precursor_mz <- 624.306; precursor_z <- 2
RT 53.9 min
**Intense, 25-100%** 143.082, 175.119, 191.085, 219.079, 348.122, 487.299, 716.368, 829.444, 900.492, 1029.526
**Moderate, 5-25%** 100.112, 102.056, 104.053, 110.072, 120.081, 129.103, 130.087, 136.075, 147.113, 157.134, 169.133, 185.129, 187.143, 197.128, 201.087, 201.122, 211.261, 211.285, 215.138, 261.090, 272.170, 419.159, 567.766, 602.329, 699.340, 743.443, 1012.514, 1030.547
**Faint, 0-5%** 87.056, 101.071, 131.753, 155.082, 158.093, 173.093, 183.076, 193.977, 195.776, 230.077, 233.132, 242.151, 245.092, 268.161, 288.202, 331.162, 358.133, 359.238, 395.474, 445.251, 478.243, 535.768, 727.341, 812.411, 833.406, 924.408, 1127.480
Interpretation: SMEAINDQALR [0.99]
Elemental formula: C50H86N16O19S; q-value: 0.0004; Stretches of unproven order: S1-M2
Peak labels: y_1 175.12, y_2 288.20, y_3 359.24, y_4 487.30, y_5 602.33, y_6 716.37, y_7 829.44, y_8 900.49, y_9 1029.53, b_2 219.08, b_3 348.12, b_4 419.16, y_1-17 158.09, y_6-17 699.34, y_7-17 812.41, y_9-17 1012.51, a_2 191.09, internal AI-28 157.13, internal EA-28 173.09, internal EA-18 183.08, internal AI 185.13, internal EA 201.09, internal ND 230.08, internal ME 261.09, internal NDQ 358.13, imm N 87.06, imm Q 101.07, imm E 102.06, imm M 104.05

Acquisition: Fecal proteins reduced (DTT), alkylated (iodoacetamide), SP3 bead clean-up, trypsin digestion, two peptide elution fractions; nanoLC on Acclaim PepMap C18 coupled via TriVersa NanoMate to Q Exactive HF, full MS 350-1550 m/z at 120,000 resolution, label-free. Recorded for this sample: organism: human gut metagenome; material: feces. Digestion protease: trypsin. Acquisition was done on Q Exactive HF.